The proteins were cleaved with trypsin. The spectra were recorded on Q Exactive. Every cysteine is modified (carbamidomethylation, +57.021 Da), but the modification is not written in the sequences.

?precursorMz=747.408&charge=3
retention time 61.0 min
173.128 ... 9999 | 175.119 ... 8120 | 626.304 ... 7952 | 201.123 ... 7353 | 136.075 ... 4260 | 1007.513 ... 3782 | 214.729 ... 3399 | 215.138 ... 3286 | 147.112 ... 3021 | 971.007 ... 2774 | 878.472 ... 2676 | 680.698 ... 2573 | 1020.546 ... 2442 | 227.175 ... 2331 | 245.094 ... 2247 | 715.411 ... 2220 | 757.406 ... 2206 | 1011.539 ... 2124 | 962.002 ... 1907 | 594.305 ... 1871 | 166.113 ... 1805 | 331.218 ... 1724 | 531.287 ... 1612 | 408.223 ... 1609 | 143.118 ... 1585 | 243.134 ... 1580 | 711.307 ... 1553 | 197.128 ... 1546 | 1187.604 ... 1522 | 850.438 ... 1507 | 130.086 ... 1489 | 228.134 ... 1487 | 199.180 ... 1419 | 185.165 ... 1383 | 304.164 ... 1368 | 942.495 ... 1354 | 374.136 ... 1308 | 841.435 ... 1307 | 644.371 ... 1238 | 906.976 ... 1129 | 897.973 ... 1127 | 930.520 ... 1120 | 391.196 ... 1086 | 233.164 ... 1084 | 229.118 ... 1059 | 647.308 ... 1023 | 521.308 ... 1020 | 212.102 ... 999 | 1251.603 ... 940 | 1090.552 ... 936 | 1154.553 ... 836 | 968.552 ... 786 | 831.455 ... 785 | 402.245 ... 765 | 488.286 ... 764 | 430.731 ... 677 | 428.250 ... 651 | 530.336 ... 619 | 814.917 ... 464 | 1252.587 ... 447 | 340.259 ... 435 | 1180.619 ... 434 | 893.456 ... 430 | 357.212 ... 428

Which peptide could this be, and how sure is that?
TVVGALADSPVRVDVVDTDRR [firm, 99%]

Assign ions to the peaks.
| m/z | ion |
|---|---|
| 175.119 | y1 |
| 331.218 | y2 |
| 166.113 | y2^2+ |
| 430.731 | y7^2+ |
| 757.406 | y13^2+ |
| 814.917 | y14^2+ |
| 850.438 | y15^2+ |
| 906.976 | y16^2+ |
| 942.495 | y17^2+ |
| 971.007 | y18^2+ |
| 1020.546 | y19^2+ |
| 680.698 | y19^3+ |
| 201.123 | b2 |
| 357.212 | b4 |
| 428.250 | b5 |
| 897.973 | b18^2+ |
| 841.435 | y15-18^2+ |
| 962.002 | y18-18^2+ |
| 1011.539 | y19-18^2+ |
| 173.128 | a2 |
| 228.134 | int VGA |
Another precursor seems to contribute: ELPM[Oxidation]EYALELNR (2+, m/z 747.37): b2 243.134, y3 402.245, y4 531.287, y5 644.371, y6 715.411, y7 878.472, y8 1007.513, y9 1154.553, y10 1251.603